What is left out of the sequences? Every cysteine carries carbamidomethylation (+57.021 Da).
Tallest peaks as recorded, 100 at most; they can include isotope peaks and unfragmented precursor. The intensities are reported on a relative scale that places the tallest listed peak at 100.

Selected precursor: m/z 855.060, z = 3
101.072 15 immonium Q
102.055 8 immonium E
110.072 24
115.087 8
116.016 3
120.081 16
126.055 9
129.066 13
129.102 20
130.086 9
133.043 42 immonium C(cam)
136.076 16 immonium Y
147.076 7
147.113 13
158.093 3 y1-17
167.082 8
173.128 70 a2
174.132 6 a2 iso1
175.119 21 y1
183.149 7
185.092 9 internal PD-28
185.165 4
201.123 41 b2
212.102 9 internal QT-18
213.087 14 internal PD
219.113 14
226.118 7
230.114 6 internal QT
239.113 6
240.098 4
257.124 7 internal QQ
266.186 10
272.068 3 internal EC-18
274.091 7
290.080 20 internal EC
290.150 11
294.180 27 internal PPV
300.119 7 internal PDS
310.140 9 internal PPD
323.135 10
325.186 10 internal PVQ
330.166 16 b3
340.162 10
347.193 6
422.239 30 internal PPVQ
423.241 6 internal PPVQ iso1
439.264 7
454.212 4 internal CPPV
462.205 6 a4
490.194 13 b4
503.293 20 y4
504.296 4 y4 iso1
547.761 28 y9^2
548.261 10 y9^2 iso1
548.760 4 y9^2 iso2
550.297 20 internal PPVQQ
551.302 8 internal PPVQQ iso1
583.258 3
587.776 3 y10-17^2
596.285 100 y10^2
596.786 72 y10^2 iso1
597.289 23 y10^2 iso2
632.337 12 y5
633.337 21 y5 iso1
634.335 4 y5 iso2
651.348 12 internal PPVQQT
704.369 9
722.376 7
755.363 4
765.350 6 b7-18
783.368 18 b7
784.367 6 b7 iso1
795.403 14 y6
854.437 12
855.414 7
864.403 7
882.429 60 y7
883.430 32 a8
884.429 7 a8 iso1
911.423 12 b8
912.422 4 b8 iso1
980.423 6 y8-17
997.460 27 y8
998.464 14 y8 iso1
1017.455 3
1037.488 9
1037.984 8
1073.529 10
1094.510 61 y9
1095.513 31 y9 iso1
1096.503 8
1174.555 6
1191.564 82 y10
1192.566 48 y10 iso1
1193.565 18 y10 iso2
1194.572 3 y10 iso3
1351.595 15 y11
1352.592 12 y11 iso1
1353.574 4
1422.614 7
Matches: {"TVECPPVQQTACPPDSYETQVR at M+1": "90%"}
Modified residues: only the fixed ones; Formula: C107H168N30O39S2; Calculated mass: 2561.1526 Da; Explained intensity: 79%; Bonds covered: 14 of 21; From protein: Cysteine-rich motor neuron 1 protein (CRIM1, Q9NZV1); Protein's organism: Homo sapiens; Order taken from the database: T1-V2, P5-V7, Q9-A11, T19-V21

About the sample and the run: Organism(s): Homo sapiens. Sample conditions: strain: HUVEC (primary human umbilical vein endothelial cells); treatment: untreated; method: shotgun LC-MS/MS, Q Exactive. Protease: trypsin. Fragmentation type: HCD.